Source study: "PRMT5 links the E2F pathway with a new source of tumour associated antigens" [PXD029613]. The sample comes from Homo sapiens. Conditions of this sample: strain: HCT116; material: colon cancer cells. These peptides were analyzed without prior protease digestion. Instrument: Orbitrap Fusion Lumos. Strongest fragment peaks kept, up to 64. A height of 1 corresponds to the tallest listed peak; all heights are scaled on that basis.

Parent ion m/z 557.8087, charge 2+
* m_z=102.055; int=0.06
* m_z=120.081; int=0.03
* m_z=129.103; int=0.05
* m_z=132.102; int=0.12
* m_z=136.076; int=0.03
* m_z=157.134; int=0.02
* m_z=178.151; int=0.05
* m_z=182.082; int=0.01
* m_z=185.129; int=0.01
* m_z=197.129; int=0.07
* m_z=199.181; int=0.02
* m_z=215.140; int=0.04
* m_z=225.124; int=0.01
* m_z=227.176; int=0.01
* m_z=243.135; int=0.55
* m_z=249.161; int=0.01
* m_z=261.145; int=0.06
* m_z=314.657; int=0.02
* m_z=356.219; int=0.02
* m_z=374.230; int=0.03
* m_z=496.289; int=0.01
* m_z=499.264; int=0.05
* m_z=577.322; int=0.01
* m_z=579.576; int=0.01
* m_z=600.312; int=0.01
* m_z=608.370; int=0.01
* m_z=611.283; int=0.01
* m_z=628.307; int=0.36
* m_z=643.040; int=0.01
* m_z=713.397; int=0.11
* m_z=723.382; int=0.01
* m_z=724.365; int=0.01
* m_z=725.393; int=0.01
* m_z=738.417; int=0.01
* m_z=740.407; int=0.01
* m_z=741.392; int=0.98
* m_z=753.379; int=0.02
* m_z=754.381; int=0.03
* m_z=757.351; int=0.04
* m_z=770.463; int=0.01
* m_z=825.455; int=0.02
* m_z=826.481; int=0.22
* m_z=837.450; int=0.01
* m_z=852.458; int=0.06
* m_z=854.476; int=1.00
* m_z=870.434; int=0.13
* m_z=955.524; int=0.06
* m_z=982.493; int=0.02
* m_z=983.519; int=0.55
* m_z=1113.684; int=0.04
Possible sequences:
1) DLENRLIEL, probability 0.90
2) DLERNLIEL, probability 0.05
These differ by one swap of neighbours.
PTMs: none; Chemical formula: C48H83N13O17; Mass error: -0.1 ppm; Bond coverage: 4 of 8; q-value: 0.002; Taxon: Homo sapiens
Ion assignments under the best match: 102.055 immonium E | 132.102 y1 | 199.181 internal-LI-CO | 227.176 internal-LI | 243.135 y2-H2O | 261.145 y2 | 314.657 b5++ | 356.219 y3-H2O | 374.230 y3 | 600.312 a5 | 611.283 b5-NH3 | 628.307 b5 | 713.397 a6 | 723.382 b6-H2O | 724.365 b6-NH3 | 741.392 b6 | 826.481 a7 | 837.450 b7-NH3 | 854.476 b7 | 955.524 a8 | 983.519 b8